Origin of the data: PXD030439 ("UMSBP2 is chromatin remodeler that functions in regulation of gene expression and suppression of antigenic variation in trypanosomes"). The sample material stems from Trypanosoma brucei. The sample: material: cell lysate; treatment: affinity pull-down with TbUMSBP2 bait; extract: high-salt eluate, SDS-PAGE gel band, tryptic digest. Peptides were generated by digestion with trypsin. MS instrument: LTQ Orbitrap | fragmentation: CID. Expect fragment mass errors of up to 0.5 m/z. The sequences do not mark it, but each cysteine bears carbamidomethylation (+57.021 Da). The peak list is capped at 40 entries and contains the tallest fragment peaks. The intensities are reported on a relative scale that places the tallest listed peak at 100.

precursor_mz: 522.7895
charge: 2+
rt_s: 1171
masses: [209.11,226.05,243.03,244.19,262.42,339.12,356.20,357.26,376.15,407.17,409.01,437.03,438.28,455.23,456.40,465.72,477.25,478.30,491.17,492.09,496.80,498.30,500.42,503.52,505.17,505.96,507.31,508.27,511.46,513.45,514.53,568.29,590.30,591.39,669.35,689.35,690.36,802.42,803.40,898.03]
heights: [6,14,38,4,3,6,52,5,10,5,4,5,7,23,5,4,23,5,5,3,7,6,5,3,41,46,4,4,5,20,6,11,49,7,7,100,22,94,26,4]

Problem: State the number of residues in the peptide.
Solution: The peptide is 9 residues long.

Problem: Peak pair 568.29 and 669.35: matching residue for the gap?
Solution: They sit 101.06 apart, and that matches threonine (T) (residue mass 101.05).

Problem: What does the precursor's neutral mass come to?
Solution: From (m/z − 1.00728) × 2 we get 1043.564 Da.

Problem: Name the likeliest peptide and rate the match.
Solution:
1. NQIVITNDK [99%]

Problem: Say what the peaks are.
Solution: {"689.35": "y6", "802.42": "y7", "356.20": "b3", "590.30": "y5", "243.03": "b2", "803.40": "y7 isotope", "455.23": "b4", "477.25": "y4", "690.36": "y6 isotope", "513.45": "prec-H2O++", "226.05": "b2-NH3", "568.29": "b5", "376.15": "y3", "669.35": "b6", "438.28": "b4-NH3", "591.39": "y5 isotope", "339.12": "b3-NH3", "478.30": "y4 isotope", "357.26": "b3 isotope", "456.40": "b4 isotope", "465.72": "y8++"}

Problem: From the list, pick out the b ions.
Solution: b2, b3, b4, b5 and b6.

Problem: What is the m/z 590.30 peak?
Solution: The ion y5 gives the peak at m/z 590.30; it corresponds to the last 5 residues (ITNDK), charge 1+.

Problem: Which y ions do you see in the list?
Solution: y3, y4, y5, y6, y7 and y8.

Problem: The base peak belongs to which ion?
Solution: You are looking at y6 at m/z 689.35, which corresponds to the last 6 residues (VITNDK), charge 1+.